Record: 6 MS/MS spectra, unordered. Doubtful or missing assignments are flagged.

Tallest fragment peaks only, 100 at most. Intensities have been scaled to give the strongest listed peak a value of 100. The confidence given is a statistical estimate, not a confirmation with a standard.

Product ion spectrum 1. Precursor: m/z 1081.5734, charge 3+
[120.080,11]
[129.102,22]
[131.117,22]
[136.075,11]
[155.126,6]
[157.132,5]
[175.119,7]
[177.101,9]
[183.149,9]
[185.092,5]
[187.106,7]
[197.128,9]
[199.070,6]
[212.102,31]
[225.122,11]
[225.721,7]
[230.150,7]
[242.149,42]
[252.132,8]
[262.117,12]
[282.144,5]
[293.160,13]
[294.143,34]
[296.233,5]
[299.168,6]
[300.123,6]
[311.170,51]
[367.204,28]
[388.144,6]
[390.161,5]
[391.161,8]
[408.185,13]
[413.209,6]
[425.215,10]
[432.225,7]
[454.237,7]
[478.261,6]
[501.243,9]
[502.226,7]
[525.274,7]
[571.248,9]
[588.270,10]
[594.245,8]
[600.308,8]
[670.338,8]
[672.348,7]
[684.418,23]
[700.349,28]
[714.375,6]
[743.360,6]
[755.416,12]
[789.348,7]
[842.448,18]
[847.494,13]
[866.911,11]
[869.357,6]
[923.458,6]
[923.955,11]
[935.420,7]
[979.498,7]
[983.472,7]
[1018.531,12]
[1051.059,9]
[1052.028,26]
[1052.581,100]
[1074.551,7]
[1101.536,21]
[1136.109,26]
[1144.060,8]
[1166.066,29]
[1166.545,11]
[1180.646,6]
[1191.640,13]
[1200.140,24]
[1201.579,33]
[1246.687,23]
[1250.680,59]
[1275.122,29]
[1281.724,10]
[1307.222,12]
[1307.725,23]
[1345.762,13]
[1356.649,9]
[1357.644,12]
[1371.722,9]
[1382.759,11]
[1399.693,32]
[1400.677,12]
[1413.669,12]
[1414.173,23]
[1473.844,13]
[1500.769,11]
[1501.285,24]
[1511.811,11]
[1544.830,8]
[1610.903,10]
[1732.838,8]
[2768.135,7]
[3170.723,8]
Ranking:
1) LQGNSEITQGILDYVVETTKPISPANQGIR selected as M+1 (80%)
2) LQGN(+0.98)SEITQGILDYVVETTKPISPANQGIR (5%)
Matched peaks, taking the likeliest candidate:
136.075,immonium Y
175.119,y1
225.122,b2-NH3
242.149,b2
282.144,b3-NH3
299.168,b3
388.144,internal GNSE
413.209,b4
478.261,y9++
755.416,y7
842.448,y8
1051.059,y19++
1052.581,y10
1136.109,y21++
1191.640,b22-H2O++
1200.140,y22++
1250.680,y23++
1281.724,y12
1307.222,y24++
1307.725,y24++ M+1
1371.722,y25++
1382.759,y13
1500.769,y28++
1511.811,y14
1610.903,y15

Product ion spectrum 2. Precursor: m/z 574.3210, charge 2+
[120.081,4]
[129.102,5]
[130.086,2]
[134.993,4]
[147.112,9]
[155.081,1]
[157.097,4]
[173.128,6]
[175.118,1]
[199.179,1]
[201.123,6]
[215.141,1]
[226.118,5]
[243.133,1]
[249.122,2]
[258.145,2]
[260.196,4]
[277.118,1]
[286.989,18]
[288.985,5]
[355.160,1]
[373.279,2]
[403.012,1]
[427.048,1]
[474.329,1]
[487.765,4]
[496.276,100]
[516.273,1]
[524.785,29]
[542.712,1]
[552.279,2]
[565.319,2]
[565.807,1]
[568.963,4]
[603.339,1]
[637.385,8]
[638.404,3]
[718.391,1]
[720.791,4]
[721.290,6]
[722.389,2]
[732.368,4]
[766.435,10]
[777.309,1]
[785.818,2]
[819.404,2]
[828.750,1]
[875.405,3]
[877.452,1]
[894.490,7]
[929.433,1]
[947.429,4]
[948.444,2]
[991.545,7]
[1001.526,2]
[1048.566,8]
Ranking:
1) VGPQEYTLLK (99%)
Matched peaks:
129.102,a2
130.086,y1-NH3
147.112,y1
155.081,internal GP
157.097,b2
215.141,internal TL
226.118,internal PQ
260.196,y2
355.160,internal PQE
373.279,y3
474.329,y4
487.765,y8-NH3++
496.276,y8++
516.273,y9-NH3++
524.785,y9++
565.319,prec-H2O++
565.807,prec-NH3++
637.385,y5
766.435,y6
894.490,y7
991.545,y8
1001.526,b9
1048.566,y9

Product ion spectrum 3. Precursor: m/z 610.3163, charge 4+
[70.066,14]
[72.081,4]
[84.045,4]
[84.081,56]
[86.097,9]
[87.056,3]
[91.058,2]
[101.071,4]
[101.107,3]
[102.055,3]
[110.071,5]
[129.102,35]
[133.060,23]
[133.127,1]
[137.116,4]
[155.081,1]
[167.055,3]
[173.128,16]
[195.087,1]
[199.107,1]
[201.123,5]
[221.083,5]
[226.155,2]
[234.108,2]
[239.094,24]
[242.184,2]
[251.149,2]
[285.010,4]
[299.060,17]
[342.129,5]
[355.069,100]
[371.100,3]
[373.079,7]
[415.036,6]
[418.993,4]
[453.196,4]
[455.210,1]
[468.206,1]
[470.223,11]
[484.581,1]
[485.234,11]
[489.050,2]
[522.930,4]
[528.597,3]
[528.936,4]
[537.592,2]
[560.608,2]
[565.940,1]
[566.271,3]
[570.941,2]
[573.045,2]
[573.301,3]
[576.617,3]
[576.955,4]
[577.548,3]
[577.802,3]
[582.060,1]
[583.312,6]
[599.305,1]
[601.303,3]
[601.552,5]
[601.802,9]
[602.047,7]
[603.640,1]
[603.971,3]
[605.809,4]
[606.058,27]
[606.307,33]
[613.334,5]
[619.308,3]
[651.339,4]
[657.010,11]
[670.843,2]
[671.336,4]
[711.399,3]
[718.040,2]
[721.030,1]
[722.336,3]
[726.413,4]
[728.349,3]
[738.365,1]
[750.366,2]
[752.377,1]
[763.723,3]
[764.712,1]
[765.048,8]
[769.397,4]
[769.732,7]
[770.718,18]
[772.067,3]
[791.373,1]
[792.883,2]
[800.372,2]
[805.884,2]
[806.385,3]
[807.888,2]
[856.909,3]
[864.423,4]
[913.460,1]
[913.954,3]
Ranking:
1) KPEDIKKEEKDQDELKPGPTN (99%)
Matched peaks:
70.066,immonium P
84.045,immonium E-H2O
84.081,immonium K-NH3
86.097,immonium L/I
87.056,immonium N
101.071,immonium Q
101.107,a1
102.055,immonium E
133.060,y1
226.155,b2
234.108,y2
342.129,internal PED
453.196,b4-NH3
455.210,internal PEDI
468.206,y5-NH3
470.223,b4
485.234,y5
528.597,b13+++
528.936,b13+++ M+1
576.617,y15+++
576.955,y15+++ M+1
583.312,b5
605.809,prec-H2O++++
606.058,prec-NH3++++
606.307,prec-NH3++++ M+1
613.334,y6
619.308,y16+++
657.010,y17+++
671.336,y12++
711.399,b6
726.413,y7
738.365,y19+++
769.397,b20+++
769.732,b20+++ M+1
770.718,y20+++
791.373,y14-H2O++
800.372,y14++
856.909,b14++
864.423,y15++
913.460,b15++

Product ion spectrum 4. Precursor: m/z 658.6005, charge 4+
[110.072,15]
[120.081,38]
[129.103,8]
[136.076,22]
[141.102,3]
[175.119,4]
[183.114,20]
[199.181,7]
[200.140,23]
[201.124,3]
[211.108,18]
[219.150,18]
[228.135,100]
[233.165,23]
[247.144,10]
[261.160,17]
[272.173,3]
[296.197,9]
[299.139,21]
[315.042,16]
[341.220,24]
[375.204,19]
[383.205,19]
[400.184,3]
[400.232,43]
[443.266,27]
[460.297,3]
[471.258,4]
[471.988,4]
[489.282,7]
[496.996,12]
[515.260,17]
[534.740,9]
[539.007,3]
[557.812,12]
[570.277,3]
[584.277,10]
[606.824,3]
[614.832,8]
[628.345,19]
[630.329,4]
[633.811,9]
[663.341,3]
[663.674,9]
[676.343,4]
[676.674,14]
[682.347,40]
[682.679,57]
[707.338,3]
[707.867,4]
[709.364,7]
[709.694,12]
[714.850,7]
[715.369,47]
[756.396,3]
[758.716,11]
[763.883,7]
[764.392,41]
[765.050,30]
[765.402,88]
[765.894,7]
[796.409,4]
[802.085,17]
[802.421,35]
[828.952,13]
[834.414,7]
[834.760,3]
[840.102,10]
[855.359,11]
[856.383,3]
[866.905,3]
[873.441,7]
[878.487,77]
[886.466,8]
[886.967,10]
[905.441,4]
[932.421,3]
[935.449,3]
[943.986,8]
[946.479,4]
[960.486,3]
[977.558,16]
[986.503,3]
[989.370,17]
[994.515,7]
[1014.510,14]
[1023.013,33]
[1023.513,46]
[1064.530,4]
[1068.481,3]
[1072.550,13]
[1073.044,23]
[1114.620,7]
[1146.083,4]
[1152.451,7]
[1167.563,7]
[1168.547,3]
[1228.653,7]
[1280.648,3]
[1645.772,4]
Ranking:
1) INLFVGTDDKNSVNHVIHIDQPR (99%)
Matched peaks:
110.072,immonium H
120.081,immonium F
175.119,y1
200.140,a2
211.108,b2-NH3
219.150,internal FV-CO
228.135,b2
233.165,internal LF-CO
247.144,internal FV
261.160,internal LF
272.173,y2
341.220,b3
375.204,internal NLF
383.205,y6++
400.232,y3
471.258,b4-NH3
489.282,y8++
515.260,y4
557.812,y9++
614.832,y10++
628.345,y5
630.329,y22++++
663.341,y17+++
682.347,y18+++
682.679,y18+++ M+1
715.369,y19+++
756.396,y13-NH3++
764.392,y20+++
765.402,y6
802.085,y21+++
802.421,y21+++ M+1
828.952,y14++
840.102,y22+++
878.487,y7
886.466,y15++
886.967,y15++ M+1
943.986,y16++
977.558,y8
1014.510,y18-NH3++
1023.013,y18++
1023.513,y18++ M+1
1072.550,y19++
1073.044,y19++ M+1
1114.620,y9
1146.083,y20++
1228.653,y10

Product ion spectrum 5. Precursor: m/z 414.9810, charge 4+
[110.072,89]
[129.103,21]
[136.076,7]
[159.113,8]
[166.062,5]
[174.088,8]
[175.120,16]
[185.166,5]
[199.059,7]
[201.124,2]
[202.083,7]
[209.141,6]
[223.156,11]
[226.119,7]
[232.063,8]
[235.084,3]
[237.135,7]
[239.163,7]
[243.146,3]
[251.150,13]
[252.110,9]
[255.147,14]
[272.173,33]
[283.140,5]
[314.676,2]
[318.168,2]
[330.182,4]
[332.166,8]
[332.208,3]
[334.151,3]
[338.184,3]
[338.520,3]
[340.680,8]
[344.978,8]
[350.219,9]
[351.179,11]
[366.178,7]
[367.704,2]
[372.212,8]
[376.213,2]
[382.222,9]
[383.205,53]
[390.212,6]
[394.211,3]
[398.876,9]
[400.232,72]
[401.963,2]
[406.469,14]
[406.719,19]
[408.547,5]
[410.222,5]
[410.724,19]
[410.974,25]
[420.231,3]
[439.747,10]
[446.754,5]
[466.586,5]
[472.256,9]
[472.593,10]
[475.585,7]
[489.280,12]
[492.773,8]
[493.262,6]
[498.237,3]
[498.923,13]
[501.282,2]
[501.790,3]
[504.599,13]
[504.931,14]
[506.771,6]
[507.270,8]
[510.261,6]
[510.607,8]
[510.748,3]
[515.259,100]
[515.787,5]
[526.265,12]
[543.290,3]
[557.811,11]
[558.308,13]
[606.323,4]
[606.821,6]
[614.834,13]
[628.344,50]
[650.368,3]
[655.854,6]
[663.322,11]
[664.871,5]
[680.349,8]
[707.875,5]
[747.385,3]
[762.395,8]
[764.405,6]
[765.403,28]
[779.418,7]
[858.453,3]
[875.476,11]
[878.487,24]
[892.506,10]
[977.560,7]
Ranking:
1) KNSVNHVIHIDQPR (99%)
Matched peaks:
110.072,immonium H
174.088,internal NS-CO
175.120,y1
202.083,internal NS
209.141,internal HV-CO
223.156,internal IH-CO
226.119,b2-NH3
237.135,internal HV
243.146,b2
251.150,internal IH
252.110,internal NH
255.147,y2-NH3
272.173,y2
314.676,y5++
330.182,b3
332.166,b6-NH3++
340.680,b6++
350.219,internal HVI
351.179,internal VNH
366.178,internal HID
372.212,y9+++
382.222,y3-H2O
383.205,y6++
390.212,b7++
400.232,y3
410.222,y10+++
410.724,prec-NH3++++
410.974,prec-NH3++++ M+1
439.747,y7++
446.754,b8++
472.256,y12+++
472.593,y12+++ M+1
489.280,y8++
498.237,y4-NH3
506.771,b9-NH3++
515.259,y4
526.265,b5-NH3
543.290,b5
557.811,y9++
558.308,y9++ M+1
606.323,y10-NH3++
614.834,y10++
628.344,y5
655.854,y11-NH3++
663.322,b6-NH3
680.349,b6
747.385,y6-H2O
762.395,b7-NH3
765.403,y6
779.418,b7
875.476,b8-NH3
878.487,y7
892.506,b8
977.560,y8

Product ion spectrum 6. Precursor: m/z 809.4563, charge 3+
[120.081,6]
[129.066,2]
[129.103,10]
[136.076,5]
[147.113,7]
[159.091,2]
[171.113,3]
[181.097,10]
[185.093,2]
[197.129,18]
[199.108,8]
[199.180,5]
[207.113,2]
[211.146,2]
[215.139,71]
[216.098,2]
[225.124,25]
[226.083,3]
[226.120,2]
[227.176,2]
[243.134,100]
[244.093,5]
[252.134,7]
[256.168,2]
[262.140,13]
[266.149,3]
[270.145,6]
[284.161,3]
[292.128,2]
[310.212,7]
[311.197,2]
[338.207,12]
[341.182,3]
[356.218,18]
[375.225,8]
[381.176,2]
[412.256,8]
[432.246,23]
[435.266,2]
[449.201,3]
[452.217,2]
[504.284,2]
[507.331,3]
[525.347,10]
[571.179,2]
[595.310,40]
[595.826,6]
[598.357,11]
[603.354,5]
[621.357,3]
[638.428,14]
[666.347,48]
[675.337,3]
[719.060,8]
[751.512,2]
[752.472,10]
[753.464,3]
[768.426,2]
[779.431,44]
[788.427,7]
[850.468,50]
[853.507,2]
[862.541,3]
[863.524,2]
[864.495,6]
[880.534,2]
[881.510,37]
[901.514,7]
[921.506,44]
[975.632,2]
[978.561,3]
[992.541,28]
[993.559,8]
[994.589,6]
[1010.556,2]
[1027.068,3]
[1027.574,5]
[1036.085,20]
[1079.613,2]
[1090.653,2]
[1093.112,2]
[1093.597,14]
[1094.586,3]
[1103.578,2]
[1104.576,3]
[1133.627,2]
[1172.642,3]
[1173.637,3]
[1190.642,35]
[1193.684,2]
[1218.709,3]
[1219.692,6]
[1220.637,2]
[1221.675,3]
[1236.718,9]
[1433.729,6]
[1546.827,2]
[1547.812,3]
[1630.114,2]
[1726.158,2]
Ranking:
1) (+43.01)-AGLNVLRIINEPTAAAIAYGLDK (90%)
Matched peaks:
129.103,y1-H2O
136.076,immonium Y
147.113,y1
171.113,internal GL
181.097,internal PT-H2O
199.108,internal PT
199.180,internal II-CO
216.098,internal NE-CO
226.083,internal NE-H2O
227.176,internal II
244.093,internal NE
252.134,internal PTA-H2O
256.168,internal AAI
262.140,y2
270.145,internal PTA
292.128,internal AYG
341.182,internal PTAA
375.225,y3
432.246,y4
449.201,internal YGLD
595.310,y5
595.826,y12++
666.347,y6
779.431,y7
850.468,y8
880.534,b8
921.506,y9
992.541,y10
1093.597,y11
1172.642,y12-H2O
1173.637,y12-H2O M+1
1190.642,y12
1219.692,b11-NH3
1236.718,b11
1433.729,y14
1546.827,y15

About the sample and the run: organism=Homo sapiens. Note that fragmentation was by HCD.